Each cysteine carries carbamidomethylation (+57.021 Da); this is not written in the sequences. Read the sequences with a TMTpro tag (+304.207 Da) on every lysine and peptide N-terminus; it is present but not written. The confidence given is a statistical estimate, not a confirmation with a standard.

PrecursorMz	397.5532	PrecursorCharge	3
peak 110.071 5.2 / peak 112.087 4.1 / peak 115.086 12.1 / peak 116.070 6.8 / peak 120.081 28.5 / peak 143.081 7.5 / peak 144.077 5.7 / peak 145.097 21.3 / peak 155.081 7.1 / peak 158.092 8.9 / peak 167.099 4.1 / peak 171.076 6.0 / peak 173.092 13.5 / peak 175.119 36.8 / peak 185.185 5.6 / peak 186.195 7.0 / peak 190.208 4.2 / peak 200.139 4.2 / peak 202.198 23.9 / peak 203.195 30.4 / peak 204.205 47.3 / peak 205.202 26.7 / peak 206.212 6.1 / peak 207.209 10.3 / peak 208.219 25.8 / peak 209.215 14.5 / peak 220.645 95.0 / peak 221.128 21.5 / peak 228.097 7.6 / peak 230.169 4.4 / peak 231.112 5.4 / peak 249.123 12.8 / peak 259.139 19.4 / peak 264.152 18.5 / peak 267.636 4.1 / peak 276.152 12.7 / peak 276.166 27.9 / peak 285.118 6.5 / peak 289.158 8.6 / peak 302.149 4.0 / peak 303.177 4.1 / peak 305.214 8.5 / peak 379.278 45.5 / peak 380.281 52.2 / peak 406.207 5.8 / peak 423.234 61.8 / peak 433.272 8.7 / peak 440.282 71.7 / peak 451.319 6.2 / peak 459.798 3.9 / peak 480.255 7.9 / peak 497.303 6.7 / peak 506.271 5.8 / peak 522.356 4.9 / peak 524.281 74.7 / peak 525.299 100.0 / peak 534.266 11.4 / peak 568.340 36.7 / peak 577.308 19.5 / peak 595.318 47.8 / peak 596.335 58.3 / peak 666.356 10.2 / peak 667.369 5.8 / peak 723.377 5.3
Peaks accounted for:
ion	m/z
y1+ +R	175.119
y2+ +T	276.166
y3+ +F	423.234
y4+ +T	524.281
y5+ +A	595.318
y6+ +A	666.356
y7+ +G	723.377
b2+ +YG	525.299
b3+ +A	596.335
b4+ +A	667.369
y1-NH3+	158.092
y2-NH3+	259.139
y3-NH3+	406.207
y4-H2O+	506.271
y5-H2O+	577.308
y5-H2O++	289.158
a1+	440.282
a2+	497.303
a3+	568.340
int(AA-CO)	115.086
int(AA)	143.081
int(AT-CO)	145.097
int(AT-H2O)	155.081
int(AT)	173.092
int(TF-CO)	221.128
int(TF-H2O)	231.112
int(TF)	249.123
imm. R-NH3	112.087
imm. F	120.081
tag ion	305.214
Proposed sequence: YGAATFTR
Conf.: high
Formula: C48[13C]7H84N12[15N]2O15
Monoisotopic mass: 1189.6416 Da
Precursor mass error: -3.2 ppm
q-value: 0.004
Order not fixed by the main ion series: none

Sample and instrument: Sample species: Homo sapiens. Proteins were proteolysed with trypsin. Run on Orbitrap Exploris 480, fragmented with HCD.